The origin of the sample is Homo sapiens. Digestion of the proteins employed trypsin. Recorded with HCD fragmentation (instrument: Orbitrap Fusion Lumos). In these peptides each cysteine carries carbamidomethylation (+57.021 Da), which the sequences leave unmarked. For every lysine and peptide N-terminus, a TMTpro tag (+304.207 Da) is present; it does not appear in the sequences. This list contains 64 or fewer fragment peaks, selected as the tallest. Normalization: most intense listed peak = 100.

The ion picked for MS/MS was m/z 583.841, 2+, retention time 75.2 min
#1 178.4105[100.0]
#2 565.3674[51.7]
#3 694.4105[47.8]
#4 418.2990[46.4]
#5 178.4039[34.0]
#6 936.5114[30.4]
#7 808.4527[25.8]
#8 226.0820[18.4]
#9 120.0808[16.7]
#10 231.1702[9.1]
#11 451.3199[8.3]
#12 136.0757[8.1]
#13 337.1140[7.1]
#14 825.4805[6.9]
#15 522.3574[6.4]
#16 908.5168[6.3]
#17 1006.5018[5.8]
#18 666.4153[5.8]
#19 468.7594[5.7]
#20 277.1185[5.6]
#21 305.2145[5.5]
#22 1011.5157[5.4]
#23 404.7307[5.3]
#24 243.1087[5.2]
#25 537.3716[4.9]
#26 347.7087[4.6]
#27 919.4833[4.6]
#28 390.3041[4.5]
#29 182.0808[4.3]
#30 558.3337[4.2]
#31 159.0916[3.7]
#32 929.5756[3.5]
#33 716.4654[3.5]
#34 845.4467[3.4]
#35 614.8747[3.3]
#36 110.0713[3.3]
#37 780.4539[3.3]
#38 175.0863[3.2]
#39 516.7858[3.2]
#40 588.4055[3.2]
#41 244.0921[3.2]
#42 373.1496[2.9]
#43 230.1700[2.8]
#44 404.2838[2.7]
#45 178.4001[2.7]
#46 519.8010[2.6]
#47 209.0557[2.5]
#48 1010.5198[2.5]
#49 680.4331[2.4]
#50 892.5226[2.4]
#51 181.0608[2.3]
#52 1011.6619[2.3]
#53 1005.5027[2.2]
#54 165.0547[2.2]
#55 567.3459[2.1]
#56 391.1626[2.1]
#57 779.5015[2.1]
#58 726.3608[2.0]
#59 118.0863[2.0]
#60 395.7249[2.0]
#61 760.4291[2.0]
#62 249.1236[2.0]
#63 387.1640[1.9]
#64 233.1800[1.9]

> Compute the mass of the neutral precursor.
1165.667 Da [(m/z − 1.00728) × 2].

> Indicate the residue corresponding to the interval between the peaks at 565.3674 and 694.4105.
That is a gap of 129.0431, so it matches glutamate (E) (residue mass 129.0426).

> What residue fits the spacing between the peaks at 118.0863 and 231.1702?
Delta = 113.0839; match: leucine or isoleucine (L/I) (residue mass 113.0841).

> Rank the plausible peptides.
LFENQLV
Posterior probability: 99%

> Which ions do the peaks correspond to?
118.0863 is y(1), 120.0808 is imm. F, 226.0820 is internal EN-H2O, 231.1702 is y(2), 243.1087 is internal NQ, 244.0921 is internal EN, 249.1236 is internal FE-CO, 277.1185 is internal FE, 305.2145 is cleaved tag, 373.1496 is internal FEN-H2O, 390.3041 is a(1), 391.1626 is internal FEN, 418.2990 is b(1), 537.3716 is a(2), 565.3674 is b(2), 666.4153 is a(3), 694.4105 is b(3), 780.4539 is a(4), 808.4527 is b(4), 908.5168 is a(5), 919.4833 is b(5)-NH3, 936.5114 is b(5)